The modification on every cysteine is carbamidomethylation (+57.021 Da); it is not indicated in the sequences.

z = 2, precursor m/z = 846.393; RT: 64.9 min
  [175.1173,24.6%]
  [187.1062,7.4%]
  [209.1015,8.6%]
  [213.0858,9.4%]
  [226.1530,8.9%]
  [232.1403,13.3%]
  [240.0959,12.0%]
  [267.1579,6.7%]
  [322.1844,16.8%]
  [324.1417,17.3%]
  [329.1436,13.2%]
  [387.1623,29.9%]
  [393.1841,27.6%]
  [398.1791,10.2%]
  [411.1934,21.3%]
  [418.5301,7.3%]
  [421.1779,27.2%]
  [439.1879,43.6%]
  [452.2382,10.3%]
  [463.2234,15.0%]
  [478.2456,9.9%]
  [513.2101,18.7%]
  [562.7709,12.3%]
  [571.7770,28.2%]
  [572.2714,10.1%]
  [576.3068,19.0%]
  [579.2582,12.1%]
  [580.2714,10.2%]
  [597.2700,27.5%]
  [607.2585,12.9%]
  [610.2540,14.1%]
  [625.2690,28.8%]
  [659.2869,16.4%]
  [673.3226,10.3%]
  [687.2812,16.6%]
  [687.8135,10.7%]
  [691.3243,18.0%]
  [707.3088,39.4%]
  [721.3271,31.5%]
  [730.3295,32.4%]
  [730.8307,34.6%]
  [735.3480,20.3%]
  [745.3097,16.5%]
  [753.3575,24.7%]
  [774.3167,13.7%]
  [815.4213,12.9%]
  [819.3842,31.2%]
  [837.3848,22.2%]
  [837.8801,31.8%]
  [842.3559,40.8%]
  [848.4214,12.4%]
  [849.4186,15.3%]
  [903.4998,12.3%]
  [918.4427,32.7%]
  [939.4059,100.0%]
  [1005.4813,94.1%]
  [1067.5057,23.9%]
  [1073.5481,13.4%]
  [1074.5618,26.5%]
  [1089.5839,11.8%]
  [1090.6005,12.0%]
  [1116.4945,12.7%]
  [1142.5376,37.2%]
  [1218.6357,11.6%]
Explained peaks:
* 175.1173 = y1
* 463.2234 = y5
* 576.3068 = y6
* 691.3243 = y7
* 819.3842 = y8
* 918.4427 = y9
* 1005.4813 = y10
* 1142.5376 = y11
* 571.7770 = y11(2+)
* 240.0959 = b2
* 387.1623 = b3
* 687.2812 = b5
* 774.3167 = b6
* 673.3226 = y7-H2O
* 562.7709 = y11-H2O(2+)
* 707.3088 = b13-NH3(2+)
* 659.2869 = a5
* 837.3848 = precursor-H2O(2+)
* 837.8801 = precursor-NH3(2+)
Best hit: [Gln->pyro-Glu]-QQFYHSVQDLSGGSR
Confidence: 99%
Elemental formula: C73H106N22O25; Backbone bonds with an ion: 10 of 14; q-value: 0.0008; Neutral mass: 1690.771 Da; Order not shown by the fragments: Q1-Q2, S11-S14

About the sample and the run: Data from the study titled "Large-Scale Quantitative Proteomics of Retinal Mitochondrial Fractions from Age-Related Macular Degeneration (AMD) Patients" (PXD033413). The sample analysed here came from Homo sapiens. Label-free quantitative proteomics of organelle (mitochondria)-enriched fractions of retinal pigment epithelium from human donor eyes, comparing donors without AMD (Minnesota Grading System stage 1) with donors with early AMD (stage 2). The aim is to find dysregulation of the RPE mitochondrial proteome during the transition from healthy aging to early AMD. The sample: material: retinal pigment epithelium, organelle-enriched fraction; clinical group: no AMD (Minnesota Grading System stage 1). Digested with trypsin. Acquisition was done on Orbitrap Fusion Lumos.